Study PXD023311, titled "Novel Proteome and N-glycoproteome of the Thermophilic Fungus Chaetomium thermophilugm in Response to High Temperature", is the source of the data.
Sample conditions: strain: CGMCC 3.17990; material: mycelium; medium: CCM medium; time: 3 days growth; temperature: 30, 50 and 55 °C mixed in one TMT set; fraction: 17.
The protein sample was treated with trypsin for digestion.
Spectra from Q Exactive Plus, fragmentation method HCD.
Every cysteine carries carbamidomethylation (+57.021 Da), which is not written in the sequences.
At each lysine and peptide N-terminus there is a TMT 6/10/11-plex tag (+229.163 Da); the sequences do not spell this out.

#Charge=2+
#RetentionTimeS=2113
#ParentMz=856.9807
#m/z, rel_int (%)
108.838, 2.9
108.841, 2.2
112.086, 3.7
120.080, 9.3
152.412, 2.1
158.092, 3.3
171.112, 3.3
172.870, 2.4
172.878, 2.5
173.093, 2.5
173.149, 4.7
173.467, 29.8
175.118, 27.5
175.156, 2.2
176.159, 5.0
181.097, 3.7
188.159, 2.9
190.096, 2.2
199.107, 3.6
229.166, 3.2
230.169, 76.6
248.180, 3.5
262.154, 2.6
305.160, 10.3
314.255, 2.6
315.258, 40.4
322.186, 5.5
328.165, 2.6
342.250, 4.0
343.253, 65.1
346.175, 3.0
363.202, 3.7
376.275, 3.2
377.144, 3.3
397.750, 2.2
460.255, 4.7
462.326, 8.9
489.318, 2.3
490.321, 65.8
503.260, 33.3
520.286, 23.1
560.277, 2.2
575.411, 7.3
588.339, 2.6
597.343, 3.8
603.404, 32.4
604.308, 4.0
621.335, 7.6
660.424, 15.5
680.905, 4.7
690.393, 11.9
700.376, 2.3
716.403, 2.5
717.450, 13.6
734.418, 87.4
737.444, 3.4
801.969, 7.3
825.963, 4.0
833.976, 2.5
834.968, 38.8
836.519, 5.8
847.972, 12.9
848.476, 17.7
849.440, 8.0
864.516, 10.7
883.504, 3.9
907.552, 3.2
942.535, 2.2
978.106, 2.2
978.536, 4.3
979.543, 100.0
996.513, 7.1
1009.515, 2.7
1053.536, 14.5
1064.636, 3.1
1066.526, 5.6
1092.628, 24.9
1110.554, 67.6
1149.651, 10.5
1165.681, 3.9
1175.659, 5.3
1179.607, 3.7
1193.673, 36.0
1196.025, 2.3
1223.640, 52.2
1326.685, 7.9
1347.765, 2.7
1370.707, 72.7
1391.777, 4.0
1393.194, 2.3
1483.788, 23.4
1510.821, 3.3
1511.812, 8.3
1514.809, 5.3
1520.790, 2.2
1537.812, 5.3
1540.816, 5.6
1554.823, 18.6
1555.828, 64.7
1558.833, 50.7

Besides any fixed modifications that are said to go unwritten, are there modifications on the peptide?
No, none.

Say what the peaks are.
175.118 (y_1 +R), 322.186 (y_2 +F), 520.286 (y_4 +PT), 621.335 (y_5 +T), 734.418 (y_6 +L), 849.440 (y_7 +D), 996.513 (y_8 +F), 1053.536 (y_9 +G), 1110.554 (y_10 +G), 1223.640 (y_11 +L), 1370.707 (y_12 +F), 343.253 (b_1 +L), 490.321 (b_2 +F), 603.404 (b_3 +L), 660.424 (b_4 +G), 717.450 (b_5 +G), 864.516 (b_6 +F), 979.543 (b_7 +D), 1092.628 (b_8 +L), 1193.673 (b_9 +T), 1391.777 (b_11 +PT), 158.092 (y_1-NH3), 305.160 (y_2-NH3), 503.260 (y_4-NH3), 604.308 (y_5-NH3), 716.403 (y_6-H2O), 1175.659 (b_9-H2O), 315.258 (a_1), 462.326 (a_2), 575.411 (a_3), 836.519 (a_6), 1064.636 (a_8), 1165.681 (a_9), 847.972 (precursor-H2O++), 171.112 (LG internal), 181.097 (TP-H2O internal), 199.107 (TP internal), 328.165 (PTF-H2O internal), 346.175 (PTF internal), 377.144 (GGFD internal), 112.086 (imm(R-NH3)), 120.080 (imm(F)), 230.169 (cleaved tag), 848.476 (precursor-H2O++ isotope)

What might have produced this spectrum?
LFLGGFDLTPTFR (99%)

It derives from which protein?
Vacuolar protein sorting-associated protein 26-like protein (CTHT_0009750, G0S0E6, Chaetomium thermophilum), residues 246 to 258.